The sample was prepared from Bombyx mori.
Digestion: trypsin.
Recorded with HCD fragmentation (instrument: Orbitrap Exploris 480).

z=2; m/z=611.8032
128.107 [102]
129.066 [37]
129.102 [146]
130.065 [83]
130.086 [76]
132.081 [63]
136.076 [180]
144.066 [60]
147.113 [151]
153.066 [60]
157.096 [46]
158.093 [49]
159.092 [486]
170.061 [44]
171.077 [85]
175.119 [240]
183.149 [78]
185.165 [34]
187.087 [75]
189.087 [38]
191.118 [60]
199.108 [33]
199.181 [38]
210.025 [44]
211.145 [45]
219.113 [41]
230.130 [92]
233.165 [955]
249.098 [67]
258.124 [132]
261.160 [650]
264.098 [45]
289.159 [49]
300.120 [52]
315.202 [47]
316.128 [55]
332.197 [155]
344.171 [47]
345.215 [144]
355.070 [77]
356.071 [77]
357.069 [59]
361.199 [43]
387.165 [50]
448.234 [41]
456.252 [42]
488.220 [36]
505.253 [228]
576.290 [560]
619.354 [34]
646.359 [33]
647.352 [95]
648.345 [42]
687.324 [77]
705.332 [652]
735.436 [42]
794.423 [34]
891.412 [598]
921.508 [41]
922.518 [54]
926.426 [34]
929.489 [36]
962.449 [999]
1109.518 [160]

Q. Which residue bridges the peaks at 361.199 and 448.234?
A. A gap of 87.035 fits serine (S), residue mass 87.032.

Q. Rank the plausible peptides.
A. LFAWEAGSWR
Posterior probability: 0.99

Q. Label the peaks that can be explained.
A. int. AG at 129.066 | y1-NH3 at 158.093 | W immonium at 159.092 | y1 at 175.119 | int. FA-CO at 191.118 | int. FA at 219.113 | int. AW-CO at 230.130 | a2 at 233.165 | int. AW at 258.124 | b2 at 261.160 | int. WE at 316.128 | b3 at 332.197 | y2-NH3 at 344.171 | y2 at 361.199 | int. AWE at 387.165 | y3 at 448.234 | y4 at 505.253 | y5 at 576.290 | y6-H2O at 687.324 | y6 at 705.332 | y7 at 891.412 | y8 at 962.449 | y9 at 1109.518